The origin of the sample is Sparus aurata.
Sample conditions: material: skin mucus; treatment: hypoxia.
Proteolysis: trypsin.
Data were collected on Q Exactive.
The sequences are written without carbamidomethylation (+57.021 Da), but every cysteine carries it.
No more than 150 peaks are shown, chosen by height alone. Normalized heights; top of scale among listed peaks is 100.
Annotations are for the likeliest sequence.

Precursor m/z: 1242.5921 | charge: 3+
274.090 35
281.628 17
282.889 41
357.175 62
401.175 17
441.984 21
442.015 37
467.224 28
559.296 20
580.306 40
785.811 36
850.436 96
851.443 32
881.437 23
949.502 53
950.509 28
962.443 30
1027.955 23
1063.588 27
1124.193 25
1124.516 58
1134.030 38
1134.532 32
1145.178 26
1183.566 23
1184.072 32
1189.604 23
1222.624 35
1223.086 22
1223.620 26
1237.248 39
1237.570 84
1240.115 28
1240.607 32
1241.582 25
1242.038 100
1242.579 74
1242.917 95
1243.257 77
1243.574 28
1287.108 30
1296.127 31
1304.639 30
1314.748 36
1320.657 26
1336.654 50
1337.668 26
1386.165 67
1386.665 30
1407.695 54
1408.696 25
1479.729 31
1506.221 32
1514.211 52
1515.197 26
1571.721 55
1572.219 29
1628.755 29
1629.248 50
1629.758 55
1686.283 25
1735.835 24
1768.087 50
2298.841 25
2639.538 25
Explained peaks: y7 at 850.44 | prec^3+ M+1 at 1242.92 | prec^3+ M+2 at 1243.26 | prec^3+ at 1242.58 | b3 at 357.18 | b18^2+ at 1124.52 | y26^2+ at 1571.72 | y27^2+ M+2 at 1629.76 | y12 at 1407.70 | y8 at 949.50 | y25^2+ at 1514.21 | y27^2+ M+1 at 1629.25 | y11 at 1336.65 | y4 at 580.31 | y19^2+ at 1134.03 | y10 at 1222.62 | y19^2+ M+1 at 1134.53 | y7 M+1 at 851.44 | y20^2+ M+1 at 1184.07 | y21^2+ M+1 at 1240.61 | y26^2+ M+1 at 1572.22 | y27^2+ at 1628.76 | y21^2+ at 1240.12 | y3 at 467.22 | y8 M+1 at 950.51 | y10 M+1 at 1223.62 | y11 M+1 at 1337.67 | y12 M+1 at 1408.70 | y15 at 1735.84 | y20^2+ at 1183.57
Proposed peptide: LNELNDEQYQIVHQHEEQAANCIVGNVLYER
Assignment confidence: very high
Mods: only the fixed ones; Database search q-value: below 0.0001; Protein match: Glycogen debranching enzyme (AGL, A0A671UFB2); Protein's organism: Sparus aurata; Precursor neutral mass: 3724.754 Da